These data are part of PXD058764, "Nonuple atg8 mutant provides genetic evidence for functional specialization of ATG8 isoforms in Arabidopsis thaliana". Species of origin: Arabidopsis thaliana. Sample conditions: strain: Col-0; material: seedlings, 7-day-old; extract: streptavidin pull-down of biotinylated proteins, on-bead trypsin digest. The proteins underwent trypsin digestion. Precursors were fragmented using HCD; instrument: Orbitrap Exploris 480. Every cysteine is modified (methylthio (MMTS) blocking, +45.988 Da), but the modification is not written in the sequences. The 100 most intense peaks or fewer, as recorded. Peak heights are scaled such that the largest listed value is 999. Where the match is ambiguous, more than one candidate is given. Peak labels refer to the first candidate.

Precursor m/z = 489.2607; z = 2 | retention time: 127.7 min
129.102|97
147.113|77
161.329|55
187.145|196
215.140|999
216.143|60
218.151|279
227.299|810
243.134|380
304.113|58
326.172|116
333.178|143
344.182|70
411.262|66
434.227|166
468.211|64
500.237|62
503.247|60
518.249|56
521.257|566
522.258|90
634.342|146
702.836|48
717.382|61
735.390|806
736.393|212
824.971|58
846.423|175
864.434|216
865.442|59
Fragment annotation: 147.113 -> y_1 +K; 218.151 -> y_2 +A; 333.178 -> y_3 +D; 434.227 -> y_4 +T; 521.257 -> y_5 +S; 634.342 -> y_6 +I; 735.390 -> y_7 +T; 864.434 -> y_8 +E; 243.134 -> b_2 +LE; 344.182 -> b_3 +T; 129.102 -> y_1-H2O; 503.247 -> y_5-H2O; 717.382 -> y_7-H2O; 846.423 -> y_8-H2O; 326.172 -> b_3-H2O; 215.140 -> a_2; 304.113 -> internal STD; 216.143 -> a_2+i; 522.258 -> y_5+i; 736.393 -> y_7+i; 865.442 -> y_8+i
Leading candidate: LETISTDAK - secure, 99%
Molecular formula: C41H72N10O17
Monoisotopic mass: 976.5077 Da
Error: -0.9 ppm
Cleavages seen: 8 of 8
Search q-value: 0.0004
Taxon: Arabidopsis thaliana
Measured neutral mass: 976.507 Da
Peptide ends: one end was not made by the enzyme